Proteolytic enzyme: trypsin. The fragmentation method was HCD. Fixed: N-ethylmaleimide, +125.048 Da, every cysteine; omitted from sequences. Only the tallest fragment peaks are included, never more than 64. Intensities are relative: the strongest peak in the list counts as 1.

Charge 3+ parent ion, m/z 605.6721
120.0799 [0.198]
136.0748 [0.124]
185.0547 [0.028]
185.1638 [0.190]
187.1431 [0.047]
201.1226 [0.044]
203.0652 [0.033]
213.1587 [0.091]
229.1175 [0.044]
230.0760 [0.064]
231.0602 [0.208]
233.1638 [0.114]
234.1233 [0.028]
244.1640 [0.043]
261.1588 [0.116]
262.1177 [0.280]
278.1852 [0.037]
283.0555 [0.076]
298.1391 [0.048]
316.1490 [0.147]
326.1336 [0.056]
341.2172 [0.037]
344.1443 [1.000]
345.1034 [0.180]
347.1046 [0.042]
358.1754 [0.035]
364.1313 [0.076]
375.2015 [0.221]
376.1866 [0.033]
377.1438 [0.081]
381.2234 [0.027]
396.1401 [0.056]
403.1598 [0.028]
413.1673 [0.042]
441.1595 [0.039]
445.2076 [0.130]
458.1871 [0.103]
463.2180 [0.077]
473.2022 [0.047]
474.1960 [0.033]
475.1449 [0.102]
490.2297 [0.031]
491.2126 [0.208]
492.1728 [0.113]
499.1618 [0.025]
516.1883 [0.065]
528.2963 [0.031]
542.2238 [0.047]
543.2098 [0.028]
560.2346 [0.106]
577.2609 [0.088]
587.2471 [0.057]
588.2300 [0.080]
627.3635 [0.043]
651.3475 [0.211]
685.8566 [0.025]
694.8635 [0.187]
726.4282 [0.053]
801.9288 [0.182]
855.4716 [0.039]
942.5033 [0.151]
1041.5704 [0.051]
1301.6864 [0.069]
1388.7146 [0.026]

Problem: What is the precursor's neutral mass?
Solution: The m/z less the proton mass (1.00728), all multiplied by 3, is 1813.994 Da.

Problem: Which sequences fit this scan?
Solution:
#1 LVTLSPYVSEVVFHPK (0.99)

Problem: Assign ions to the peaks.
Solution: y11++ 651.3475; immonium F 120.0799; a2 185.1638; y12++ 694.8635; y14++ 801.9288; y8 942.5033; internal VSE 316.1490; immonium Y 136.0748; b2 213.1587; y11 1301.6864; y6 726.4282; y9 1041.5704; internal VSE-H2O 298.1391; y2 244.1640; y5 627.3635; y7 855.4716; y4 528.2963; y3 381.2234; y12 1388.7146; y12-H2O++ 685.8566

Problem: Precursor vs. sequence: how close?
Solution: Calc. m/z 605.6732, error -1.8 ppm.

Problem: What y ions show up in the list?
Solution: y2, y3, y4, y5, y6, y7, y8, y9, y11, y12 and y14.

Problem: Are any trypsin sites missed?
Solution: Missed cleavages: none.

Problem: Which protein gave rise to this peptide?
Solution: BY PROTMAP: gi|342319466|gb|EGU11414.1| DUF89 domain-containing protein [Rhodotorula glutinis ATCC 204091] (FGENESH: predicted gene_13.68, A0A0K3CNW3, Rhodotorula toruloides), residues 560 to 575; number of other genes with the same peptide: 2.